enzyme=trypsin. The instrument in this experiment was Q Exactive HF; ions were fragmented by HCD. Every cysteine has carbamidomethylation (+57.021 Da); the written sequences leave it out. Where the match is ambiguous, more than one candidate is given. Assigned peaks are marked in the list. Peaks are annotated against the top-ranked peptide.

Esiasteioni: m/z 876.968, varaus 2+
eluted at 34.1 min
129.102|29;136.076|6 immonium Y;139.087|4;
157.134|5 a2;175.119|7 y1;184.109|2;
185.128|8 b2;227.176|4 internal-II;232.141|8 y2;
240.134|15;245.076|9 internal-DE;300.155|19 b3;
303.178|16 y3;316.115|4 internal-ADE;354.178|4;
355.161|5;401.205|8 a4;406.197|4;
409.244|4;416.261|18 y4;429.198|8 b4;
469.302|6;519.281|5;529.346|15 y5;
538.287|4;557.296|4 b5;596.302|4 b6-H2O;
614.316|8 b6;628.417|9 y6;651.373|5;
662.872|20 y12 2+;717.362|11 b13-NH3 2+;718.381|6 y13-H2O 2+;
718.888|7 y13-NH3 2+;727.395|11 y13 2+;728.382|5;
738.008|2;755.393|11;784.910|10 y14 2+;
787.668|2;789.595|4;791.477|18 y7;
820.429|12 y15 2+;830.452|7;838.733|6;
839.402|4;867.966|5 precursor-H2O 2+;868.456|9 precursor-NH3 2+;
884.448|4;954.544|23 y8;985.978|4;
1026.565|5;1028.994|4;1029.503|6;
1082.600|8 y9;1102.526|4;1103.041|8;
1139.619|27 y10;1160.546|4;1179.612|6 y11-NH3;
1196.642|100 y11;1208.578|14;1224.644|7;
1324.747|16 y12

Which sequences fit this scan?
{"LADEKGGQYYVIIAGR": "99%"}

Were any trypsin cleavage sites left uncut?
1; cleavage was missed after K5.

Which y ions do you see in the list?
y1, y2, y3, y4, y5, y6, y7, y8, y9, y10, y11, y12, y13, y14 and y15.

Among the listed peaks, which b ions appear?
b2, b3, b4, b5 and b6.